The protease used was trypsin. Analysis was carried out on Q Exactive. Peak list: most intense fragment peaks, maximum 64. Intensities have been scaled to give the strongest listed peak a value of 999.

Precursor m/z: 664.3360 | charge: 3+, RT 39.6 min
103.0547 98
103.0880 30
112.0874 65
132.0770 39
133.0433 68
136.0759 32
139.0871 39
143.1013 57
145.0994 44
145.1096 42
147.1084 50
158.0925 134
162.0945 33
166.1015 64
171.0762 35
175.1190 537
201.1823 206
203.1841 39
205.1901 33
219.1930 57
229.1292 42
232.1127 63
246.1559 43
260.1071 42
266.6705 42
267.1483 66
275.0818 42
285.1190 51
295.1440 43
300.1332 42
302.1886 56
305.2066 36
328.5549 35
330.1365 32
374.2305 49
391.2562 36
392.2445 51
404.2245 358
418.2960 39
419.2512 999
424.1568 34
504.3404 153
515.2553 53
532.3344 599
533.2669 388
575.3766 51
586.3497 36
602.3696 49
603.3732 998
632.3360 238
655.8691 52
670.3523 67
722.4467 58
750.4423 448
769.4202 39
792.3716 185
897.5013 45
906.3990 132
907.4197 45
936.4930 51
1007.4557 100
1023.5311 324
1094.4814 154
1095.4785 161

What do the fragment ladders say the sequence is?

The precursor has m/z 664.3360 and charge 3+, which gives a neutral mass of 1989.986 Da.

y series (read from the C-terminus; start 19.018, water plus a proton):
y1 175.1190: +156.1012 = R
y2 246.1559: +71.0369 = A
y4 404.2245: +158.0686 = possibly A + S, or G + T (order not shown)
y5 533.2669: +129.0424 = E
y6 632.3360: +99.0691 = V
y7 792.3716: +160.0356 = C(+57.02)
y8 906.3990: +114.0274 = N
y9 1007.4557: +101.0567 = T
y10 1094.4814: +87.0257 = S
Last y ion to whole peptide (MH+): 896.51 = an unresolved gap

b ladder (N-terminus first), start = proton (1.007):
b1 419.2512: +418.2439 = N with the terminal +304.21
b2 532.3344: +113.0832 = L/I
b3 603.3732: +71.0388 = A
b4 750.4423: +147.0691 = F
b5 897.5013: +147.0590 = F

Sequence with mass gaps: (itraq8)-NLAFFSTNC(cam)VE[158.0686 Da]AR. Mass does not tell L from I, so L stands for either.

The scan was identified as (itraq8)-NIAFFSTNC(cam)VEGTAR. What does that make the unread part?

The gap of 158.0686 is GT, calculated 158.069.
Its calculated mass is 1989.989 Da, and the precursor gives 1989.986.

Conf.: 99%
Fragment assignments: y1 +R at 175.1190 | y2 +A at 246.1559 | y4 +GT at 404.2245 | y5 +E at 533.2669 | y6 +V at 632.3360 | y7 +C(cam) at 792.3716 | y8 +N at 906.3990 | y9 +T at 1007.4557 | y10 +S at 1094.4814 | b1 +(itraq8)-N at 419.2512 | b2 +I at 532.3344 | b3 +A at 603.3732 | b4 +F at 750.4423 | b5 +F at 897.5013 | y1-17 at 158.0925 | y2-17 at 229.1292 | y5-18 at 515.2553 | b3-17 at 586.3497 | a1 at 391.2562 | a2 at 504.3404 | a3 at 575.3766 | a4 at 722.4467 | internal C(cam)V-28 at 232.1127 | internal C(cam)V at 260.1071 | internal FF-28 at 267.1483 | internal NC(cam) at 275.0818 | internal FF at 295.1440 | imm R-17 at 112.0874 | imm C(cam) at 133.0433 | y10 M+1 at 1095.4785